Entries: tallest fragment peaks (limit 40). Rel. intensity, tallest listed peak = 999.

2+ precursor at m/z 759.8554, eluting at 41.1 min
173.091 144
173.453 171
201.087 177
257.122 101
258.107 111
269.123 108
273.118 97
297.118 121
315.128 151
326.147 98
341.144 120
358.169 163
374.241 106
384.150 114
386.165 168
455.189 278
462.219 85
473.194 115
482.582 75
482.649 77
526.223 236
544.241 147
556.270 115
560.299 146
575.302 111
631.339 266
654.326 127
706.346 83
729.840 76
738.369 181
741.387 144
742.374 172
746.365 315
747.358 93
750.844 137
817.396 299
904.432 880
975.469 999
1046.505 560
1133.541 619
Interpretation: AEGGASAASADAGEQVK
P(correct): 99%
Elemental formula: C60H99N19O27
Monoisotopic mass: 1517.6958 Da
Backbone bonds with an ion: 12 of 16
Peak identities:
m/z 374.241: y3
m/z 560.299: y5
m/z 631.339: y6
m/z 746.365: y7
m/z 817.396: y8
m/z 904.432: y9
m/z 975.469: y10
m/z 1046.505: y11
m/z 1133.541: y12
m/z 201.087: b2
m/z 258.107: b3
m/z 315.128: b4
m/z 386.165: b5
m/z 473.194: b6
m/z 297.118: b4-H2O
m/z 455.189: b6-H2O
m/z 526.223: b7-H2O
m/z 173.091: a2
m/z 358.169: a5
m/z 750.844: precursor-H2O++
m/z 273.118: internal GGAS

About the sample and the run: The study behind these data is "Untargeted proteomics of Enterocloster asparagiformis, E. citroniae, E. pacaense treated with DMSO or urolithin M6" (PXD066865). Experimental condition: material: cell lysate; treatment: vehicle (DMSO); time: 4 h. The proteins had been digested by trypsin. Note that the instrument was Orbitrap Fusion.